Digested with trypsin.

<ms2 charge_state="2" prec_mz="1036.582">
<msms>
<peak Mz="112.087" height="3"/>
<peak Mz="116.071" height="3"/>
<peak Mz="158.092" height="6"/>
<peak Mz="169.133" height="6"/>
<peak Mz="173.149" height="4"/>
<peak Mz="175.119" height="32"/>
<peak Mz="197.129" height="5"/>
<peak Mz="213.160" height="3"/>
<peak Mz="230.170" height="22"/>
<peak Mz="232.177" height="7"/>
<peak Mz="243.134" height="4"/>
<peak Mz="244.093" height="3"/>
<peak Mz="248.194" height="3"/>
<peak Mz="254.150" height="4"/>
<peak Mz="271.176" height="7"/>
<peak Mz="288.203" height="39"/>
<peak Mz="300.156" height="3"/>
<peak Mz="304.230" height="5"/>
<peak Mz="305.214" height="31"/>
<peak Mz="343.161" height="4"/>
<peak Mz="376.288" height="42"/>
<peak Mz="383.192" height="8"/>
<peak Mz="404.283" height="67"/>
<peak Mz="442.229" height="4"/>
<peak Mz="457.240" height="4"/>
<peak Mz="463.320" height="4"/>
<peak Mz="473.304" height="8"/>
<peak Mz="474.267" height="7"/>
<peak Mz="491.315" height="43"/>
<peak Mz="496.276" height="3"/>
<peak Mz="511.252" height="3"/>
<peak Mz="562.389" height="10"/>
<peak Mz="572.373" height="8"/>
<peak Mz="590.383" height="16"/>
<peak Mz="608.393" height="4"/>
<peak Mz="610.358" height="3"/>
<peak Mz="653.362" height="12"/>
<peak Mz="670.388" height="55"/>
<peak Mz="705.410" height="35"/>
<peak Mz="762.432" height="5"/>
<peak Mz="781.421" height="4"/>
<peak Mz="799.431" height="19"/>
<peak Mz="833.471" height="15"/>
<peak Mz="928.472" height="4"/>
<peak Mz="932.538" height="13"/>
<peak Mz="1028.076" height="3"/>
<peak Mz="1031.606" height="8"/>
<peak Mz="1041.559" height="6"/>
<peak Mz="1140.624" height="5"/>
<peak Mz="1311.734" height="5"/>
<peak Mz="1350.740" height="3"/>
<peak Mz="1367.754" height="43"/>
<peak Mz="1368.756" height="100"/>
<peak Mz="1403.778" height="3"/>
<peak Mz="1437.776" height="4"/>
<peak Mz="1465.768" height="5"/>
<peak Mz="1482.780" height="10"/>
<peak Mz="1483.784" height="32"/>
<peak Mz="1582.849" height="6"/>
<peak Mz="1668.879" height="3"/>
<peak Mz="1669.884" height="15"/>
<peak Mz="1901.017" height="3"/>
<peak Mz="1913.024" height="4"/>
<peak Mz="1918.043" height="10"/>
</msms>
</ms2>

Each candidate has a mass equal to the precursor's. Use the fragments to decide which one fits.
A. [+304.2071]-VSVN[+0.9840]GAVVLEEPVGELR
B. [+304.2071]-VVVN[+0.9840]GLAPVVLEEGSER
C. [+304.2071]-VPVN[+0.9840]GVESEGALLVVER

The answer is A. The counts of b and y ions that match are 19 for A, 3 for B and 3 for C.

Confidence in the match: 99%
Ions assigned: R-NH3 immonium = 112.087, y1-NH3 = 158.092, internal PV-CO = 169.133, y1 = 175.119, internal PV = 197.129, internal VL = 213.160, internal LE = 243.134, internal N[+0.9840]GA = 244.093, internal PVG = 254.150, y2-NH3 = 271.176, y2 = 288.203, internal GEL = 300.156, tag ion = 305.214, internal VN[+0.9840]GA = 343.161, a1 = 376.288, internal EPVG = 383.192, b1 = 404.283, y4-NH3 = 457.240, a2 = 463.320, b2-H2O = 473.304, y4 = 474.267, b2 = 491.315, internal PVGEL = 496.276, a3 = 562.389, b3-H2O = 572.373, b3 = 590.383, y6-NH3 = 653.362, y6 = 670.388, b4 = 705.410, b5 = 762.432, y7-H2O = 781.421, y7 = 799.431, b6 = 833.471, y8 = 928.472, b7 = 932.538, precursor-NH3++ = 1028.076, b8 = 1031.606, y9 = 1041.559, y10 = 1140.624, y13 = 1367.754, y14 = 1482.780, y16 = 1668.879